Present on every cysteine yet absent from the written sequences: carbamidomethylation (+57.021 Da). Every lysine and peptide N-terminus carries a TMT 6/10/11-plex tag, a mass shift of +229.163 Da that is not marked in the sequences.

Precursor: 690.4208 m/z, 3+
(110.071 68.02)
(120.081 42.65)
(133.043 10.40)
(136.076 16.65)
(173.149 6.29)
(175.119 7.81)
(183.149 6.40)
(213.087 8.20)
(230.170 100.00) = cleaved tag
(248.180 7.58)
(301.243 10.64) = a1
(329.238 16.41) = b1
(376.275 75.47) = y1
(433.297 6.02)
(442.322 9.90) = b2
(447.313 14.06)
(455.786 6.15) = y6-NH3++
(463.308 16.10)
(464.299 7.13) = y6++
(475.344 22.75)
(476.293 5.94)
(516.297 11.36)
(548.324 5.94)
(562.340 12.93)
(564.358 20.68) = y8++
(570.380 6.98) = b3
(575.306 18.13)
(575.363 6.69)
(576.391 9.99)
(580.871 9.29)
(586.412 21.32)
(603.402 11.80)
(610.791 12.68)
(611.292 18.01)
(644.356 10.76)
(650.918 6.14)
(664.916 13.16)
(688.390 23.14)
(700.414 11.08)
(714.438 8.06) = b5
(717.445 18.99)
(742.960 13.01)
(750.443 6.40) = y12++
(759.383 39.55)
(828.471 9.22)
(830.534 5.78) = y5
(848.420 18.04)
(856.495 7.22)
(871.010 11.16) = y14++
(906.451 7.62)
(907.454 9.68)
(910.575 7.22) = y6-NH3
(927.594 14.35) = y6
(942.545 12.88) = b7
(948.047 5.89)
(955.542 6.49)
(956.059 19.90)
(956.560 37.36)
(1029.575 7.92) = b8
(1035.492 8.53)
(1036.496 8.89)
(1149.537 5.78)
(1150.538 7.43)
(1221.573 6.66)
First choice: VIQGSLDSLPQAVRK
Est. probability: 98%
Formula: C86[13C]8H163N23[15N]2O26
Calculated monoisotopic mass: 2068.2410 Da
Share of listed intensity explained: 33%
Protein: Phosphoenolpyruvate carboxykinase, cytosolic [GTP] (Pck1, Q9Z2V4)
Residues whose order the peaks leave open: G4-S5, L6-D7, Q11-R14

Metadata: Source species: Mus musculus. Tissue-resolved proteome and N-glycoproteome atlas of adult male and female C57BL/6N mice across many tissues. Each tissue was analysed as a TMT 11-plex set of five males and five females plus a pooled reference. The sample: strain: C57BL/6N; sex: male and female mixed in TMT set. The proteins underwent trypsin digestion. Which instrument and fragmentation? Orbitrap Exploris 240 and HCD.